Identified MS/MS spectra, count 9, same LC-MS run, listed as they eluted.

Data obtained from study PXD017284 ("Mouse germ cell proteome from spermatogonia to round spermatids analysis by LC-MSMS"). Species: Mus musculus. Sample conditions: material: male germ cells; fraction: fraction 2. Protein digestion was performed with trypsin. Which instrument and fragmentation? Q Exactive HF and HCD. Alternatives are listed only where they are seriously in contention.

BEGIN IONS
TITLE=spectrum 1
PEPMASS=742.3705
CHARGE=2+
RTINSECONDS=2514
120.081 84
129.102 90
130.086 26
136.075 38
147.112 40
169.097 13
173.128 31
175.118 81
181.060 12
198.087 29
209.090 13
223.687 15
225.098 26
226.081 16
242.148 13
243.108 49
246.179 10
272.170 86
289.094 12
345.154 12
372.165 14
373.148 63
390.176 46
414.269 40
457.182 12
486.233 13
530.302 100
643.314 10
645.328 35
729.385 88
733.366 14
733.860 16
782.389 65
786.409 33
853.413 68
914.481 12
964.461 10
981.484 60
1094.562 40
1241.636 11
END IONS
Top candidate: QNFLQAHN[Deamidated]GQGLR
Certainty: almost certain, 99%
Share of listed intensity explained: 52%; Cleavages seen: 7 of 12; From protein: Tyrosine-protein phosphatase non-receptor type 23 (Ptpn23, Q6PB44); Position in protein: 1659-1671
Marked peaks: 120.081 = Imm-F, 175.118 = y1, 225.098 = b2-H2O, 226.081 = b2-NH3, 242.148 = internal-LQ, 243.108 = b2, 372.165 = b3-H2O, 373.148 = b3-NH3, 390.176 = b3, 486.233 = b4-NH3, 530.302 = y5, 645.328 = y6, 733.366 = parent-H2O++, 733.860 = parent-NH3++, 782.389 = y7, 964.461 = y9-NH3, 981.484 = y9, 1094.562 = y10, 1241.636 = y11

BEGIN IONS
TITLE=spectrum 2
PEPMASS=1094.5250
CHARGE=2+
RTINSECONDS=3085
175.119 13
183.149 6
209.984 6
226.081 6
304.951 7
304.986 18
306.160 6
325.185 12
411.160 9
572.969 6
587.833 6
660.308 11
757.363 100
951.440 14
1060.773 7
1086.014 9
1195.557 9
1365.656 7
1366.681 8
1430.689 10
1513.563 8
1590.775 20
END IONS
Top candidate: ENQGPAPQGLMIGHPPQEMR at M+1
Certainty: highly likely, 90%
Share of listed intensity explained: 69%; Cleavages seen: 8 of 19; From protein: pre-mRNA 3' end processing protein WDR33 (Wdr33, Q8K4P0); Position in protein: 786-805
Marked peaks: 175.119 = y1, 226.081 = b2-H2O, 306.160 = y2, 411.160 = b4-H2O, 660.308 = y5, 757.363 = y6, 951.440 = y8, 1195.557 = y10, 1365.656 = y12, 1430.689 = b14, 1590.775 = y14

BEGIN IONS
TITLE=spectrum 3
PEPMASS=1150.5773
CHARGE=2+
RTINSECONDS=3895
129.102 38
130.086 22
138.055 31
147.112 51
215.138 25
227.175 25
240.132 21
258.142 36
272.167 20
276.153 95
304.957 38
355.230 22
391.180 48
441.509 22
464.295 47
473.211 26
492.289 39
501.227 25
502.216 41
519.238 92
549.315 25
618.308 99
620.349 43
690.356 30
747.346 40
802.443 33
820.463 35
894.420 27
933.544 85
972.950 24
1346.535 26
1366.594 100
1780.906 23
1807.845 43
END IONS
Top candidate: LLQHGASLLGSAGAEFEVQDEK at M+1
Certainty: almost certain, 99%
Share of listed intensity explained: 85%; Cleavages seen: 14 of 21; From protein: B-TFIID TATA-box binding protein associated factor 1 (Btaf1, E9QAE3); Position in protein: 110-131
Marked peaks: 129.102 = y1-H2O, 130.086 = y1-NH3, 147.112 = y1, 227.175 = b2, 258.142 = y2-H2O, 276.153 = y2, 355.230 = b3, 391.180 = y3, 464.295 = a4, 492.289 = b4, 501.227 = y4-H2O, 502.216 = y4-NH3, 519.238 = y4, 549.315 = b5, 618.308 = y5, 620.349 = b6, 690.356 = b7-NH3, 747.346 = y6, 802.443 = b8-H2O, 820.463 = b8, 894.420 = y7, 933.544 = b9, 972.950 = y19++, 1366.594 = y13, 1780.906 = b18, 1807.845 = y18

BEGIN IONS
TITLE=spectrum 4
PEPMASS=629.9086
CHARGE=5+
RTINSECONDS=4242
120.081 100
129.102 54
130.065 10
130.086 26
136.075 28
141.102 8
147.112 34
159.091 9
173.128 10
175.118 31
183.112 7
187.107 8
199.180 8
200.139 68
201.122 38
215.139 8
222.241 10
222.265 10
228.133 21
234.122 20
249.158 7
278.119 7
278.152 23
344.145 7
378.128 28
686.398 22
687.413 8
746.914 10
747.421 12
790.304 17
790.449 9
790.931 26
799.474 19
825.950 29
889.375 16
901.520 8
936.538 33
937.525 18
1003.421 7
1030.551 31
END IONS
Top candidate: NSKETDDVNFDDIASSENLLHLTANRPK at M+2
Certainty: highly likely, 90%
Share of listed intensity explained: 47%; Cleavages seen: 8 of 27; From protein: CD2-associated protein (Cd2ap, Q9JLQ0); Position in protein: 468-495
Marked peaks: 120.081 = Imm-F, 129.102 = y1-H2O, 130.086 = y1-NH3, 147.112 = y1, 344.145 = internal-DDI, 378.128 = internal-FDD, 686.398 = y6, 746.914 = y13++, 747.421 = y13++ M+1, 799.474 = y7, 825.950 = y15++, 889.375 = b8, 936.538 = y8, 1003.421 = b9

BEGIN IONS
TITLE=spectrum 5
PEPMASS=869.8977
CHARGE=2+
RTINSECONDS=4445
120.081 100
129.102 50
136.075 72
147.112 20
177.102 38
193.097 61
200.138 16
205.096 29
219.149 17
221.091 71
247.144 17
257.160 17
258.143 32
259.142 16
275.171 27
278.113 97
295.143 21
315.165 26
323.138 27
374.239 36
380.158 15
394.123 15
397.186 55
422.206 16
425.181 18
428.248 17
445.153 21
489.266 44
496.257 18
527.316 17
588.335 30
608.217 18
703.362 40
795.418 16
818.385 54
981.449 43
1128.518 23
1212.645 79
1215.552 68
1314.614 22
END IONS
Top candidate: GYGFVSFYN[Deamidated]DVDVQK
Certainty: almost certain, 99%
Share of listed intensity explained: 79%; Cleavages seen: 13 of 14; From protein: Deleted in azoospermia-like (Dazl, Q64368); Position in protein: 81-95
Marked peaks: 120.081 = Imm-F, 129.102 = y1-H2O, 136.075 = Imm-Y, 147.112 = y1, 177.102 = internal-GF-CO, 193.097 = a2, 205.096 = internal-GF, 219.149 = internal-FV-CO, 221.091 = b2, 247.144 = internal-FV, 257.160 = y2-H2O, 258.143 = y2-NH3, 275.171 = y2, 278.113 = b3, 374.239 = y3, 394.123 = internal-YN[Deamidated]D, 397.186 = a4, 425.181 = b4, 445.153 = internal-N[Deamidated]DVD, 489.266 = y4, 588.335 = y5, 703.362 = y6, 818.385 = y7, 981.449 = y8, 1128.518 = y9, 1215.552 = y10, 1314.614 = y11

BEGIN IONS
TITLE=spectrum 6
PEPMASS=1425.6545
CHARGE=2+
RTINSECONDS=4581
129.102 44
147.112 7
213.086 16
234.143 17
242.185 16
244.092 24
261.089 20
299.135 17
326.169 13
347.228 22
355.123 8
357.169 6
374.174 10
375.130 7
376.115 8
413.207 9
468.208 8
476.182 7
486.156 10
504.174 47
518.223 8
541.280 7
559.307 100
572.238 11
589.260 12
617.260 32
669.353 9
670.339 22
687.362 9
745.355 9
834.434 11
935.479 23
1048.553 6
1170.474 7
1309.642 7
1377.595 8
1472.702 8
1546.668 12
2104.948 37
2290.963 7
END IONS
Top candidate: AGDMELKPFSGEDYTC[Carbamidomethyl]ITFQPDLSK at M+1
Certainty: almost certain, 99%
Share of listed intensity explained: 84%; Cleavages seen: 14 of 24; From protein: DNA topoisomerase 2-alpha (Top2a, Q01320); Position in protein: 200-224
Marked peaks: 129.102 = y1-H2O, 147.112 = y1, 213.086 = internal-PD, 234.143 = y2, 242.185 = internal-LK, 244.092 = b3, 261.089 = internal-ME, 326.169 = internal-PDL, 347.228 = y3, 374.174 = internal-MEL, 375.130 = b4, 376.115 = internal-DME, 476.182 = a5, 504.174 = b5, 518.223 = internal-PFSGE, 559.307 = y5, 589.260 = a6, 617.260 = b6, 669.353 = y6-H2O, 670.339 = y6-NH3, 687.362 = y6, 745.355 = b7, 834.434 = y7, 935.479 = y8, 1309.642 = y11, 1377.595 = b13, 1472.702 = y12, 2104.948 = y18

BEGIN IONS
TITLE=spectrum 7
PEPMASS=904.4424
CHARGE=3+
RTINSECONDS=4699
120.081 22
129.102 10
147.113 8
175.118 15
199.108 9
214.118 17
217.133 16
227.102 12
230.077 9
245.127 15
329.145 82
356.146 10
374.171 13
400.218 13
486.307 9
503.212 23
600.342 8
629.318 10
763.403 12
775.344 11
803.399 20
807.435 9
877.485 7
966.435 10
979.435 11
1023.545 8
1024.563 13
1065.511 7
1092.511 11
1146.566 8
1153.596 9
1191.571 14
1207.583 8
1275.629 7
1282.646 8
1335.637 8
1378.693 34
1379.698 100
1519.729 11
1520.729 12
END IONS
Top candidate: SESKEDVFGLVPFEEITGSQQQQK at M+1
Certainty: highly likely, 90%
Share of listed intensity explained: 30%; Cleavages seen: 8 of 23; From protein: BMP-2-inducible protein kinase (Bmp2k, Q91Z96); Position in protein: 927-950
Marked peaks: 120.081 = Imm-F, 129.102 = y1-H2O, 147.113 = y1, 374.171 = internal-PFE, 503.212 = internal-PFEE, 629.318 = y11-H2O++, 775.344 = b7, 803.399 = y7, 979.435 = b9, 1092.511 = b10, 1146.566 = y10, 1191.571 = b11, 1275.629 = y11, 1519.729 = y13, 1520.729 = y13 M+1

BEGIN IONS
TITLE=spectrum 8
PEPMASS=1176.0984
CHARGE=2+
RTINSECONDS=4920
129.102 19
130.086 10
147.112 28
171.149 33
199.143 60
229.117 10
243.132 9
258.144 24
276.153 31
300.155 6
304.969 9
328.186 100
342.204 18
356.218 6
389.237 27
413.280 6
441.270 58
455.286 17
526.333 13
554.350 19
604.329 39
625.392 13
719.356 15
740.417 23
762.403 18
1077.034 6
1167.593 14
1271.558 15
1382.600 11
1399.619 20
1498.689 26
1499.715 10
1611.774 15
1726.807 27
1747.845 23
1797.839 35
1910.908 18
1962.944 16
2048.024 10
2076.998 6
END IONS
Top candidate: VVELLADIVQNSSLEDSQIEK and a sodium ion in place of a proton (+21.982 Da), position not fixed by the fragments
Certainty: highly likely, 90%
From protein: Cytochrome b-c1 complex subunit 1, mitochondrial (Uqcrc1, Q9CZ13); Position in protein: 143-163
Marked peaks: 129.102 = y1-H2O, 130.086 = y1-NH3, 147.112 = y1, 171.149 = a2, 199.143 = b2, 229.117 = internal-VE, 243.132 = internal-EL, 258.144 = y2-H2O, 276.153 = y2, 300.155 = internal-LAD, 328.186 = b3, 342.204 = internal-VEL, 356.218 = internal-ELL, 389.237 = y3, 441.270 = b4, 455.286 = internal-VELL, 554.350 = b5, 604.329 = y5, 625.392 = b6, 719.356 = y6, 740.417 = b7, 1077.034 = y19++, 1167.593 = parent-NH3++, 1271.558 = y11, 1382.600 = y12-NH3, 1399.619 = y12, 1498.689 = y13, 1611.774 = y14, 1726.807 = y15, 1747.845 = b16, 1797.839 = y16, 1910.908 = y17, 1962.944 = b18

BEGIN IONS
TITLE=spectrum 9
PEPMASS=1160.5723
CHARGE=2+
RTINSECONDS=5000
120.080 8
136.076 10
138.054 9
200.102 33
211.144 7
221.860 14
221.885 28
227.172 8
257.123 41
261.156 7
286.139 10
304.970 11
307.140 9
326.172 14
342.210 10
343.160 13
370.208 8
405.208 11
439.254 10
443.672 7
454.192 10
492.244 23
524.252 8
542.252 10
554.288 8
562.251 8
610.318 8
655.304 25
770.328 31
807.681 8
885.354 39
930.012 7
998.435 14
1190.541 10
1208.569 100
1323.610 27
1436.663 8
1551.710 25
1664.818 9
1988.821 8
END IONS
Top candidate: AQGLGDIIDIDPLIDDYSGSGGK at M+1
Certainty: almost certain, 99%
Share of listed intensity explained: 75%; Cleavages seen: 15 of 22; From protein: Kinesin-like protein KIF1B (Kif1b, Q60575); Position in protein: 385-407
Marked peaks: 136.076 = Imm-Y, 200.102 = b2, 211.144 = internal-PL, 257.123 = b3, 261.156 = y3, 286.139 = internal-LGD, 326.172 = internal-IDP, 342.210 = a4, 343.160 = internal-GLGD, 370.208 = b4, 405.208 = y5, 439.254 = internal-IDPL, 492.244 = y6, 524.252 = b6-H2O, 542.252 = b6, 655.304 = y7, 770.328 = y8, 885.354 = y9, 998.435 = y10, 1208.569 = y12, 1323.610 = y13, 1436.663 = y14, 1551.710 = y15, 1664.818 = b16